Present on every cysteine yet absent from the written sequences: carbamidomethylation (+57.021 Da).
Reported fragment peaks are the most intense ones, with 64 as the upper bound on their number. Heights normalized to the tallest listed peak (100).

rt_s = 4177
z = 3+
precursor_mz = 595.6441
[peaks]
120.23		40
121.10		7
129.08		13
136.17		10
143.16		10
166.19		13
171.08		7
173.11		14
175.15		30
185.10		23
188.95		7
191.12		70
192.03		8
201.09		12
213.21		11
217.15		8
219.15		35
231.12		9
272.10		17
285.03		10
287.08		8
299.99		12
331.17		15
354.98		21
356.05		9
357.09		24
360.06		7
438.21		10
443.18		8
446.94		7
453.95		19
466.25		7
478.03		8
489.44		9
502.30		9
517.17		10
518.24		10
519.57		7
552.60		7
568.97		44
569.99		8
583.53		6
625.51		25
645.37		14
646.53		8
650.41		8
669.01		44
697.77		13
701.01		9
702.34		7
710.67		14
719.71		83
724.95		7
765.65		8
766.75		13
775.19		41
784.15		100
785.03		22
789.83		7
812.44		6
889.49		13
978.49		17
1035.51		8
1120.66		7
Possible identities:
1. AFETSLTEGLLYERR	99%
Modified residues: none; Monoisotopic mass: 1783.9105 Da; Mass error: +0.0 ppm; Cleavages seen: 9 of 14; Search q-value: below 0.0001; Protein: Probable enoyl-CoA hydratase echA8 (MSMEG_5277, A0R2Y5); Residues: 215-229
Peak labels: y13^2+ = 784.15, y12^2+ = 719.71, a2 = 191.12, y9^2+ = 568.97, y11^2+ = 669.01, y13-H2O^2+ = 775.19, immonium F = 120.23, b2 = 219.15, y1 = 175.15, y10^2+ = 625.51, y7^2+ = 453.95, y2 = 331.17, y2^2+ = 166.19, b2-H2O = 201.09, immonium Y = 136.17, y8 = 1035.51, y3-NH3 = 443.18

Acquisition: Species: Mycolicibacterium smegmatis. Conditions of this sample: material: whole cells; medium: Middlebrook 7H9; time: mid-exponential phase (OD600 0.8); genotype: nagA deletion mutant. Protein digestion was performed with trypsin. Source instrument: Orbitrap Fusion. Fragments were measured at unit resolution, so match them within 0.5 m/z.